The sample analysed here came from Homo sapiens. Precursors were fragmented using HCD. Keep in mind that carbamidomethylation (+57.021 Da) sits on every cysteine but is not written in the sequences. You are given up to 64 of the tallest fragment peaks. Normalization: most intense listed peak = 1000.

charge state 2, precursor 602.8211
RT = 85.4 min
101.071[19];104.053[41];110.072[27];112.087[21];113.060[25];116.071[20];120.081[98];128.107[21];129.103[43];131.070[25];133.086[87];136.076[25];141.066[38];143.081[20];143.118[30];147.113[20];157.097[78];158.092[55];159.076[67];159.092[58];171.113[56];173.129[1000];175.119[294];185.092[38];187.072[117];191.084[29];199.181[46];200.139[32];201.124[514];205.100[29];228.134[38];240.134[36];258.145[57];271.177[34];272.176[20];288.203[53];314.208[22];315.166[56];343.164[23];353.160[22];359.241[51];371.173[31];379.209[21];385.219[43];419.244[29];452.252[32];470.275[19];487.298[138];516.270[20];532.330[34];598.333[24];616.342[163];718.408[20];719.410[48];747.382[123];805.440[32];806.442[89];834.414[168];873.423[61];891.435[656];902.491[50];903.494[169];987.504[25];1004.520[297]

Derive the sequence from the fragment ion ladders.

Precursor at m/z 602.8211 and 2+, hence neutral mass 1203.628 Da.

The y series is read from the C-terminus and starts from water plus a proton (19.018):
y1 175.119: +156.101 = R
y2 288.203: +113.084 = L/I
y3 359.241: +71.038 = A
y4 487.298: +128.057 = Q
y5 616.342: +129.044 = E
y6 747.382: +131.040 = M
y7 834.414: +87.032 = S
y8 891.435: +57.021 = G
y9 1004.520: +113.085 = L/I
Last y ion to MH+: 200.11 = a gap that may be L/I + S, or T + V (this step gives no order)

Series: b; read from: N-terminus; start: a proton (1.007):
b2 201.124: +200.117 = a gap that may be L/I + S, or T + V (this step gives no order)
b3 314.208: +113.084 = L/I

The steps fix <200.117>LGSMEQALR, where a mass stands for residues that they leave open. Mass does not tell L from I, so L stands for either.

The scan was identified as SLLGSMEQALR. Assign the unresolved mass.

The gap of 200.117 is SL, calculated 200.116.
The whole peptide comes to 1203.628 Da, against 1203.628 measured.

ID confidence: 99%
Explained peaks: immonium Q = 101.07 | immonium M = 104.05 | immonium R-NH3 = 112.09 | int(LG-CO) = 143.12 | y1-NH3 = 158.09 | int(LG) = 171.11 | a2 = 173.13 | y1 = 175.12 | b2 = 201.12 | int(LGS-H2O) = 240.13 | int(LGS) = 258.15 | y2-NH3 = 271.18 | y2 = 288.20 | b3 = 314.21 | y3 = 359.24 | y4-NH3 = 470.28 | y4 = 487.30 | y5-H2O = 598.33 | y5 = 616.34 | y6 = 747.38 | y7 = 834.41 | y8-H2O = 873.42 | y8 = 891.44 | y9 = 1004.52